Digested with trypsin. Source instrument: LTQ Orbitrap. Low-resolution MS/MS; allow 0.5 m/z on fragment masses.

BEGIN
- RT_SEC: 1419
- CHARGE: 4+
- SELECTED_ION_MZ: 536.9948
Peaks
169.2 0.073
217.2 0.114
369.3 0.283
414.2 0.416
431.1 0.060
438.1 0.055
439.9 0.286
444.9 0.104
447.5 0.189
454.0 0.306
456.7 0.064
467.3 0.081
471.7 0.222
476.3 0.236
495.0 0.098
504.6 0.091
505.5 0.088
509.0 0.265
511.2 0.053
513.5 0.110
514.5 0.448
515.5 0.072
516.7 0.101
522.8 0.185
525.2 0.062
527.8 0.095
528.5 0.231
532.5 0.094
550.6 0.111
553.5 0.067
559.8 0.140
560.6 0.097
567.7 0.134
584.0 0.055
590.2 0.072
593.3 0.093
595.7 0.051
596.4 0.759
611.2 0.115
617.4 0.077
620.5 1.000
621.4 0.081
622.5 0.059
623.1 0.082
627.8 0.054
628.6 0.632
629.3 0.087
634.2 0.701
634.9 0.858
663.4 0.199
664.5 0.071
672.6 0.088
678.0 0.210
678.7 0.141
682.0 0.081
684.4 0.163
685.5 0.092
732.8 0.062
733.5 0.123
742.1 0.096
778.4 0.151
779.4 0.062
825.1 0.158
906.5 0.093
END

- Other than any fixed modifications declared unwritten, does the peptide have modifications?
  Yes. The peptide carries the following: a heavy SILAC label on K12 and a heavy SILAC label on R18.

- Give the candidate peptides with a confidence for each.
  1. LMDHGQSHPDDK[+6.0201]DMYSTR[+6.0201], probability 99%

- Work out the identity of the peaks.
  a2 (217.2) | y3 (369.3) | y10^3+ (414.2) | b8^2+ (454.0) | y8^2+ (514.5) | y4 (532.5) | b10^2+ (559.8) | y15^3+ (596.4) | b11^2+ (617.4) | y10^2+ (620.5) | y5 (663.4) | y5 13C (664.5) | b12^2+ (684.4) | b13^2+ (742.1) | y6 (778.4) | y6 13C (779.4) | y14^2+ (825.1) | b8 (906.5)

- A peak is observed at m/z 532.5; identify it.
  At m/z 532.5 the ion is y4, which denotes the last 4 residues (YSTR), charge 1+.